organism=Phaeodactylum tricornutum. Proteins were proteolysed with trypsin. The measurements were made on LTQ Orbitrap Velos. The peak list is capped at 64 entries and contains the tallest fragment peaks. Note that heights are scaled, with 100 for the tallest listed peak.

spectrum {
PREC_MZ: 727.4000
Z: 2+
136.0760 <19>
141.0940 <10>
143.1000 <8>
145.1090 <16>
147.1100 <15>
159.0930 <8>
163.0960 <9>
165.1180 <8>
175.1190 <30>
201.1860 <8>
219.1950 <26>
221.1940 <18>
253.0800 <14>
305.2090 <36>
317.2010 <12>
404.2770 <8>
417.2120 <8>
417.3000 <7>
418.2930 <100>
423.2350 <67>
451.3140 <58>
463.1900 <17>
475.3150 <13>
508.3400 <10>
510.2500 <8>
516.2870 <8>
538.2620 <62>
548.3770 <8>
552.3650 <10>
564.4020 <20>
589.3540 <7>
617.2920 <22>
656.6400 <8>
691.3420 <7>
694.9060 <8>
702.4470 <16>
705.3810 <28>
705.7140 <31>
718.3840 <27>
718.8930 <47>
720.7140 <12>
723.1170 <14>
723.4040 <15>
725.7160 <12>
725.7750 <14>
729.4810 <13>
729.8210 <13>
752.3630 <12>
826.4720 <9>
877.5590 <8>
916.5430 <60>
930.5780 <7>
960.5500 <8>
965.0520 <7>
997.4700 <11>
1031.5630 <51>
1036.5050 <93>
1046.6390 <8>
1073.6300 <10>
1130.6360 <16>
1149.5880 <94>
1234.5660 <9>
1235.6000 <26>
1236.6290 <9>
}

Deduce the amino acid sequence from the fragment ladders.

The 2+ precursor ion, m/z 727.4000, has neutral mass 1452.785 Da.

Here is the y series, read from the C-terminus and starting from water plus a proton (19.018):
y1 175.1190: +156.1012 = R
y3 423.2350: +248.1160 = a gap (could be F + T, in either order)
y4 538.2620: +115.0270 = D
y6 752.3630: +214.1010 = a gap (could be D + V, in either order)
y(n) 1036.5050: +284.1420 = a gap (could be F + H, or Q + R, in either order)
Beyond the last y ion, up to the whole peptide (MH+): 417.29 = L/I with the terminal +304.21

b-ion ladder, read starting at the N-terminus, from a single proton (1.007):
b1 418.2930: +417.2857 = L/I with the terminal +304.21
b2 475.3150: +57.0220 = G
b3 589.3540: +114.0390 = N
b4 702.4470: +113.0930 = L/I
b6 916.5430: +214.0960 = a gap (could be D + V, in either order)
b7 1031.5630: +115.0200 = D
The whole peptide (MH+ - H2O) lies 404.22 above the last b ion, matching unidentified residues

So far the sequence reads (itraq8)-LGNL(214.0960 Da)D(248.1160 Da)R, with masses in place of the unread parts. Each L may be isoleucine.

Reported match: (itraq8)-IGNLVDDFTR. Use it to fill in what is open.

- VD: calculated 214.095, observed 214.0960
- FT: calculated 248.116, observed 248.1160
Peptide mass: 1452.788 Da (calculated).

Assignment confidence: almost certain
Fragment assignments:
  418.2930 b1
  1036.5050 y9
  423.2350 y3
  538.2620 y4
  916.5430 b6
  1031.5630 b7
  718.8930 p-NH3^2+
  175.1190 y1
  718.3840 p-H2O^2+
  702.4470 b4
  475.3150 b2
  752.3630 y6
  510.2500 y9-NH3^2+
  589.3540 b3